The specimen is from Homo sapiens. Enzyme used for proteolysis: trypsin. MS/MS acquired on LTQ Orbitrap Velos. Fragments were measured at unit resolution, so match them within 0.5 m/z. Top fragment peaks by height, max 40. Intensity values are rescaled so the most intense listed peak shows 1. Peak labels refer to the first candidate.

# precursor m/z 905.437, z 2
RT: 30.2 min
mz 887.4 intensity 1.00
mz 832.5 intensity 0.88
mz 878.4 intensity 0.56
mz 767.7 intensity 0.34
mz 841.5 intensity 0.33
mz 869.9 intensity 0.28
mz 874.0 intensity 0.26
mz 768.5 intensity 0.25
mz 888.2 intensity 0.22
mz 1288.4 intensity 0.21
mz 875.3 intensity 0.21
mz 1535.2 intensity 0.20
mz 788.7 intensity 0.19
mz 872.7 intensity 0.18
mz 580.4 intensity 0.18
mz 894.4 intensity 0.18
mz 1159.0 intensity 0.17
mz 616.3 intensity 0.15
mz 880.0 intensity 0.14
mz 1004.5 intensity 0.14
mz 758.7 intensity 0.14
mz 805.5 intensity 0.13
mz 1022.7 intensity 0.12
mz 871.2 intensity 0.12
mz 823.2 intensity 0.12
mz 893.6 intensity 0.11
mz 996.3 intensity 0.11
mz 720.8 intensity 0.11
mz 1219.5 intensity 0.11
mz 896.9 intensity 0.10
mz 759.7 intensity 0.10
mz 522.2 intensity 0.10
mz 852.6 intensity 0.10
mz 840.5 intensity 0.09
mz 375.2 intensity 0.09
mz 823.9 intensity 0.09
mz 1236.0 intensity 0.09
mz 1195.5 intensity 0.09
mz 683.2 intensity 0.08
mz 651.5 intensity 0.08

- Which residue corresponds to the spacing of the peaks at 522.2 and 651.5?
  Subtraction gives 129.3, which matches the residue mass of glutamate (E) (129.0).

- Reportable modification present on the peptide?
  No, none to report.

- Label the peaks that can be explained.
  375.2: y3 | 522.2: y4 | 580.4: b9(2+) | 616.3: b5 | 651.5: y5 | 767.7: b12(2+) | 832.5: b13(2+) | 875.3: b7 | 1004.5: b8-18 | 1022.7: b8 | 1288.4: b10

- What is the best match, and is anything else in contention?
  1) SNREEMKFHEFVEK | 99%

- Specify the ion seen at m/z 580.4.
  m/z 580.4 is labelled b9(2+), which refers to the first 9 residues (SNREEMKFH), charge 2+.

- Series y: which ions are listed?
  y3, y4 and y5.